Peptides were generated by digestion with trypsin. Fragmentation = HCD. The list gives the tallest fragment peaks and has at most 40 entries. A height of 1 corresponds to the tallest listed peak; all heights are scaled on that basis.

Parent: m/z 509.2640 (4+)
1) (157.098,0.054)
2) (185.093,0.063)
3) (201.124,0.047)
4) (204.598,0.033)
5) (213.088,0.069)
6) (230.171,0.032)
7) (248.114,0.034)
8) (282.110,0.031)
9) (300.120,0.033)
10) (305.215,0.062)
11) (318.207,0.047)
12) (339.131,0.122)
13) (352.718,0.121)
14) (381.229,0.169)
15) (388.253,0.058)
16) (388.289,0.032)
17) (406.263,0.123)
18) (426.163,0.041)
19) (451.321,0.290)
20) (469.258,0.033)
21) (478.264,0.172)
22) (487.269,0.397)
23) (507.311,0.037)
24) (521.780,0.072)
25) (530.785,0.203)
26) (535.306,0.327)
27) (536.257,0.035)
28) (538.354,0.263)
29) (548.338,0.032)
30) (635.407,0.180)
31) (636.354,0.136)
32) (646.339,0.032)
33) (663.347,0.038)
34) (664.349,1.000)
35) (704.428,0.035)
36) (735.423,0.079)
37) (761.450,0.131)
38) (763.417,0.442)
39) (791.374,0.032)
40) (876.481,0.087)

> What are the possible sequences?
1) [+304.2071]-TEEVLSPDGS[+79.9663]PSK[+304.2071]	99%

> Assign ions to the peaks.
- internal SP-CO, 157.098
- internal SP, 185.093
- internal LS, 201.124
- internal PD, 213.088
- internal SPD-H2O, 282.110
- internal SPD, 300.120
- tag ion, 305.215
- y3^2+, 318.207
- y4-H3PO4^2+, 352.718
- y5-H3PO4^2+, 381.229
- b1, 406.263
- y1, 451.321
- y7-H3PO4^2+, 487.269
- a2, 507.311
- y8-H3PO4^2+, 530.785
- b2, 535.306
- y7^2+, 536.257
- y2, 538.354
- y3, 635.407
- a3, 636.354
- b3-H2O, 646.339
- b3, 664.349
- y4-H3PO4, 704.428
- a4, 735.423
- y5-H3PO4, 761.450
- b4, 763.417
- y6-H3PO4, 876.481